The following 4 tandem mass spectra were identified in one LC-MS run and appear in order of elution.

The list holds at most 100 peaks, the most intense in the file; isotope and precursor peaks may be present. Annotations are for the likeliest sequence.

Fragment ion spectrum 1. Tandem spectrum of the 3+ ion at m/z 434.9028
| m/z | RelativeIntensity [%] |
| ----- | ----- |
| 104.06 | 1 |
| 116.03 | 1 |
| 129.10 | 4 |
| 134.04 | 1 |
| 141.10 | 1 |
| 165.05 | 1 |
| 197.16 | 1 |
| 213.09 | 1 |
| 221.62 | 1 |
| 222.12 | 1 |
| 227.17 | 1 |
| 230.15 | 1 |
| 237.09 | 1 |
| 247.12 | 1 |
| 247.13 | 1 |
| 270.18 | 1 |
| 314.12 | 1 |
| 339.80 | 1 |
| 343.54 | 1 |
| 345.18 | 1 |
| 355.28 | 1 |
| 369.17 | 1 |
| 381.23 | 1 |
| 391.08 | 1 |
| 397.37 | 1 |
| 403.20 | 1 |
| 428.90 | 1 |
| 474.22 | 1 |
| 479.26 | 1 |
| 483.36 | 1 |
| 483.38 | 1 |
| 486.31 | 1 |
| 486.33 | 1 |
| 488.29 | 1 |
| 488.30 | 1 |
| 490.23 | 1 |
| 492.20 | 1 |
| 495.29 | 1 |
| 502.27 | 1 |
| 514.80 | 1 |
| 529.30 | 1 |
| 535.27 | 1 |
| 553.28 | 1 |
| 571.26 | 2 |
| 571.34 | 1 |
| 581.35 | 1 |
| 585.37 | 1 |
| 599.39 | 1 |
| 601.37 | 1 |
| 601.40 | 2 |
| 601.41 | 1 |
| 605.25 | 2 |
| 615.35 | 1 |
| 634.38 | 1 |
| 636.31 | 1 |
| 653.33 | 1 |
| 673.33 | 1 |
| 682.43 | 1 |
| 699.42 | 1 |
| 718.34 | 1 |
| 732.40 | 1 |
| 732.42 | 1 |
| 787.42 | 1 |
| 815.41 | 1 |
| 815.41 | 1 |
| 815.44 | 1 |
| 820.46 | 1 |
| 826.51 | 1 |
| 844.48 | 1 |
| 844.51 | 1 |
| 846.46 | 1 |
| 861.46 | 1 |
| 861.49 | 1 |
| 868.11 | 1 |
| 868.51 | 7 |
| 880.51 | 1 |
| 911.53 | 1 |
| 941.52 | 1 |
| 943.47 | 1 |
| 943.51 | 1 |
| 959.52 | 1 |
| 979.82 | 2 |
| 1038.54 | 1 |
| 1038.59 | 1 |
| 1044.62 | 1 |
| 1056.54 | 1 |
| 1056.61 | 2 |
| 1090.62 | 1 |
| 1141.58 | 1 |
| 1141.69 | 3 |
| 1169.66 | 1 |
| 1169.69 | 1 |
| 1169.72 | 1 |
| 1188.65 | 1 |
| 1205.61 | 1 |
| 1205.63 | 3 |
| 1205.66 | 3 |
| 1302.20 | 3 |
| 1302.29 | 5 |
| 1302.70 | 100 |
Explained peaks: 134.04 y1, 247.12 y2, 488.30 y4, 601.40 y5, 732.42 y6, 861.46 y7, 495.29 y8 2+, 1090.62 y9, 1205.63 y10, 213.09 b2, 314.12 b3, 221.62 b4 2+, 571.26 b5, 815.41 b7, 943.51 b8, 1056.54 b9, 1169.66 b10, 116.03 y1-H2O, 553.28 b5-H2O, 1038.54 b9-H2O, 428.90 p-H2O 3+
Sequence: PDTKEMLKLLD
Estimated probability: 90%
Theoretical neutral mass: 1301.6901 Da; Bonds covered: 10 of 10; Protein: Small ribosomal subunit protein eS17 (RPS17, P08708); Taxon: Homo sapiens; Precursor neutral mass: 1301.687 Da

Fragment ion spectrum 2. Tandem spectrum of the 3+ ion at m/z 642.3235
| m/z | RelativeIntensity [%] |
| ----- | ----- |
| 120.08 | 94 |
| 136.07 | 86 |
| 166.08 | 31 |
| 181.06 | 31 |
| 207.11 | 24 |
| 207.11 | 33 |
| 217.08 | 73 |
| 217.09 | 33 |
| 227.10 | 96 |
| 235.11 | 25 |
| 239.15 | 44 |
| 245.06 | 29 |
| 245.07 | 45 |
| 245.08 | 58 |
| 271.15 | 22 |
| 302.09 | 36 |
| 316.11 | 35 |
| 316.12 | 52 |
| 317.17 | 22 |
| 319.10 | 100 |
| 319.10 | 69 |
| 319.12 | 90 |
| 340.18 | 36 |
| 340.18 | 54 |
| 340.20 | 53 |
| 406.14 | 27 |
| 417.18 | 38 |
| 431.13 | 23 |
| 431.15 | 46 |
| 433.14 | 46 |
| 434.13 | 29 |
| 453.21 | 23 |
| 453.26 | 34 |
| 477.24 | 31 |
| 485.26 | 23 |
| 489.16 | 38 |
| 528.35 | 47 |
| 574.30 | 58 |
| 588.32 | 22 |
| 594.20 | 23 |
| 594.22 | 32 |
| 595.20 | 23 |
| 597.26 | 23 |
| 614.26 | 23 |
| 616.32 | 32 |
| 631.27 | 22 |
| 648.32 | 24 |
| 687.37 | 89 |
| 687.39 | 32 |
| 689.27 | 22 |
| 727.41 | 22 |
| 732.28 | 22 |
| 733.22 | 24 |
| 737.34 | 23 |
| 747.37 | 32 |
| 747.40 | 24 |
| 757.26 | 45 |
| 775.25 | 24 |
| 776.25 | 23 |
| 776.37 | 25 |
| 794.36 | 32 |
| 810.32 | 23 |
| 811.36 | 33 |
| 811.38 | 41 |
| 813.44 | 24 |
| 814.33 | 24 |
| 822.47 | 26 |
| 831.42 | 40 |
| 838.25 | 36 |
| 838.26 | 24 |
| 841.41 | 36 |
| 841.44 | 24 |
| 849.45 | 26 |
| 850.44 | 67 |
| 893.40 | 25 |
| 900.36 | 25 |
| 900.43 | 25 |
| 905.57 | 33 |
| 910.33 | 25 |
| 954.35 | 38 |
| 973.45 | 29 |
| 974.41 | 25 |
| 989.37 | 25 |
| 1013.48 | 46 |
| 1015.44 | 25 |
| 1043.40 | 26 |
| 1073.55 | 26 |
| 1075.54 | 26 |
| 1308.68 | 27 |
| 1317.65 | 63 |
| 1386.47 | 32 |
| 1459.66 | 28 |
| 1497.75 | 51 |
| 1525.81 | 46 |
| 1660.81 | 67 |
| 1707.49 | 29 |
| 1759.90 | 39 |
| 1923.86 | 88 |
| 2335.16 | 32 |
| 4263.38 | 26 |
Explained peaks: 166.08 y1, 841.41 y7, 1075.54 y9, 235.11 b2, 574.30 b5, 687.37 b6, 850.44 b7, 1013.48 b8, 1660.81 b14, 1759.90 b15, 1308.68 b11-H2O, 136.07 a1, 207.11 a2, 120.08 imm F
Sequence: YAPELLYYANKYNGVF
Estimated probability: 99%
Theoretical neutral mass: 1923.9407 Da; Bonds covered: 8 of 15; Protein: Albumin (ALB, P02769); Taxon: Bos taurus; Precursor neutral mass: 1923.949 Da

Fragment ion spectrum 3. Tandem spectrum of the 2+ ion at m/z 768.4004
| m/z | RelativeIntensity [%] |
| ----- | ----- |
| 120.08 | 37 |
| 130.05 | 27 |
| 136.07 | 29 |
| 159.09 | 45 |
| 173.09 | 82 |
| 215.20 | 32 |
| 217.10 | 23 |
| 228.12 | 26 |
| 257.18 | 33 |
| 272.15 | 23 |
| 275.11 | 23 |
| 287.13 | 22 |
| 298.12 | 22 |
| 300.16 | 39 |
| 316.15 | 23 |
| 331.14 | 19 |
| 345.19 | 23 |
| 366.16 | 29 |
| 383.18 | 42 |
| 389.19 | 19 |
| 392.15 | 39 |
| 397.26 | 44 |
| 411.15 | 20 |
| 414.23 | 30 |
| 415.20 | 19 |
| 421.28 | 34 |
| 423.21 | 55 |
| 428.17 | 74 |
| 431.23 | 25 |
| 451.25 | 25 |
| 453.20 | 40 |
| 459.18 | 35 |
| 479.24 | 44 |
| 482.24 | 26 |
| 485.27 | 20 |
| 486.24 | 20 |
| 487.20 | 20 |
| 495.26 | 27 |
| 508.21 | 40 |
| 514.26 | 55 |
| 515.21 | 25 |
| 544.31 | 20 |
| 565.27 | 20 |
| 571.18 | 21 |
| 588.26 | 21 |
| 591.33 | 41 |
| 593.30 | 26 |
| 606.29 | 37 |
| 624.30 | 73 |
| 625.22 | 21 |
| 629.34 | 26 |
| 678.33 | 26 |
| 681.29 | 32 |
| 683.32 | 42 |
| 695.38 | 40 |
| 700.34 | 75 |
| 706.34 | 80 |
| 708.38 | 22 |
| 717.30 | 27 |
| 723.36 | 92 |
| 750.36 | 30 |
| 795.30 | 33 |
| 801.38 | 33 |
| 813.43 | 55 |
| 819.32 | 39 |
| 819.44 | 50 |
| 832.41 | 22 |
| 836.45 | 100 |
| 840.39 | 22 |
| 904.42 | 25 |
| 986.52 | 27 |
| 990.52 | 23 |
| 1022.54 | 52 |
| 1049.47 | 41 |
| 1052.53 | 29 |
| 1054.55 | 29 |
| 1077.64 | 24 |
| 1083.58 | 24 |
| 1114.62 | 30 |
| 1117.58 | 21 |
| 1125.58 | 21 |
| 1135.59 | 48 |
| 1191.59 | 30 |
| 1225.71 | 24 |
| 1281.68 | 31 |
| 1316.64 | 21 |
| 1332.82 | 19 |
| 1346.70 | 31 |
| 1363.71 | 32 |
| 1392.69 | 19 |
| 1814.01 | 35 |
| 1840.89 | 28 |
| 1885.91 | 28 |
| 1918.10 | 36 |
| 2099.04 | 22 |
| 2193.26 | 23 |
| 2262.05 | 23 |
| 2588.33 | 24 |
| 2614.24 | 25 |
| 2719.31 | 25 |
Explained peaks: 173.09 y2, 287.13 y4, 514.26 y6, 700.34 y7, 813.43 y8, 428.17 b4, 624.30 b6, 723.36 b7, 836.45 b8, 1022.54 b9, 1135.59 b10, 1363.71 b13, 683.32 y7-NH3, 411.15 b4-NH3, 508.21 b5-NH3, 606.29 b6-H2O, 706.34 b7-NH3, 819.44 b8-NH3, 1117.58 b10-H2O, 1346.70 b13-NH3, 695.38 a7, 159.09 imm W
Sequence: PENSPVVLWLNGGPG
Estimated probability: 99%
Theoretical neutral mass: 1534.7780 Da; Bonds covered: 8 of 14; Protein: Lysosomal protective protein (CTSA, P10619); Taxon: Homo sapiens; Precursor neutral mass: 1534.786 Da

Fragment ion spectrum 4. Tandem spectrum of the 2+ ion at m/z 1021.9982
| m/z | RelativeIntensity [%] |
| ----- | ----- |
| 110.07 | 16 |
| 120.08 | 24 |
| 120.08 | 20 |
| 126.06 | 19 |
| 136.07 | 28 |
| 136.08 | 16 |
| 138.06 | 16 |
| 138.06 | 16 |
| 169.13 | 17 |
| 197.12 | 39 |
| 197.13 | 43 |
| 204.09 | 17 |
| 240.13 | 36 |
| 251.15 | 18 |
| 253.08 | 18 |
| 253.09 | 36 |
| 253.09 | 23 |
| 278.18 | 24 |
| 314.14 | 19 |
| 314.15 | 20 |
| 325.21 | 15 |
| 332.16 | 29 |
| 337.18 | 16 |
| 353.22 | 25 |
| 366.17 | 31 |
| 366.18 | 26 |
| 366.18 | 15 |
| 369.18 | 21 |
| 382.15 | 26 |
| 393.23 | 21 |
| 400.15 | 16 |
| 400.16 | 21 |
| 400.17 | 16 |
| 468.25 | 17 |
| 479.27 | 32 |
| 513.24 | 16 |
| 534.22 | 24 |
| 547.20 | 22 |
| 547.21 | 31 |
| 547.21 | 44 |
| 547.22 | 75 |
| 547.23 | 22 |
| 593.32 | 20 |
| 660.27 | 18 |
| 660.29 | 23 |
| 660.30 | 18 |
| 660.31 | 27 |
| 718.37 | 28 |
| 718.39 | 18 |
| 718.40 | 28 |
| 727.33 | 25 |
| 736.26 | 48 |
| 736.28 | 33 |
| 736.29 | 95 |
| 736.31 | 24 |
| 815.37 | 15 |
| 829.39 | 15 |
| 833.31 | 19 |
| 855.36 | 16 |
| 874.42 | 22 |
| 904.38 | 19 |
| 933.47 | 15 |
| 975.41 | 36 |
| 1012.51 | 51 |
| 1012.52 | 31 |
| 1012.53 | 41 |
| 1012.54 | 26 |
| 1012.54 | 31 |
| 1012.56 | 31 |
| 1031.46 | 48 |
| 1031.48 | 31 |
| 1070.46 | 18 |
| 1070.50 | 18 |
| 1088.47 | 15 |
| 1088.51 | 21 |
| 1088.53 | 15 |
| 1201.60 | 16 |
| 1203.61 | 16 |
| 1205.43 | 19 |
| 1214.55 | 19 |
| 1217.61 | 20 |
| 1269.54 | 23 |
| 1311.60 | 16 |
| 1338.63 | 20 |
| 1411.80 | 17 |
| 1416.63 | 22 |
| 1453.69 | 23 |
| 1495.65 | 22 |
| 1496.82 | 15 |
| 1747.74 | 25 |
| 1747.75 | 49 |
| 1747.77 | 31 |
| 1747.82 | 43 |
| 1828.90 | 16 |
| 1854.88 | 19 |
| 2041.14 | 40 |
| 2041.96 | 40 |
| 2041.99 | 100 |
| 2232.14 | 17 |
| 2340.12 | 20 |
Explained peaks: 547.21 y4, 660.30 y5, 1012.51 y9, 1214.55 y11, 1416.63 y13, 1747.77 y16, 874.42 y16 2+, 197.13 b2, 393.23 b4, 829.39 b8, 1031.46 b10, 1311.60 y12-H2O, 1828.90 y17-H2O, 278.18 b3-H2O, 169.13 a2, 120.08 imm F
Sequence: VPVPSFSDSDPAAIIHDFE
Estimated probability: 90%
Theoretical neutral mass: 2041.9633 Da; Bonds covered: 8 of 18; Protein: Integral membrane protein 2A (ITM2A, O43736); Taxon: Homo sapiens; Precursor neutral mass: 2041.982 Da

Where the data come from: Source organism: Homo sapiens. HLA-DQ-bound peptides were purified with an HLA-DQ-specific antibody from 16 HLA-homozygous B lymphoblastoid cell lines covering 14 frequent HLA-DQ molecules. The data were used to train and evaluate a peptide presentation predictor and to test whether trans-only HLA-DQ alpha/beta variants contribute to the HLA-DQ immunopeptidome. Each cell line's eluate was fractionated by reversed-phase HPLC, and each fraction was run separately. Sample conditions: run type: fraction series; strain: IHW09013; material: HLA-homozygous B lymphoblastoid cells; medium: RPMI with 15% fetal bovine serum and sodium pyruvate; extract: HLA-DQ-bound peptides (SPVL3 antibody affinity eluate); fraction: RP-HPLC fraction 26. The samples were not digested with a protease. The instrument used was TripleTOF 5600.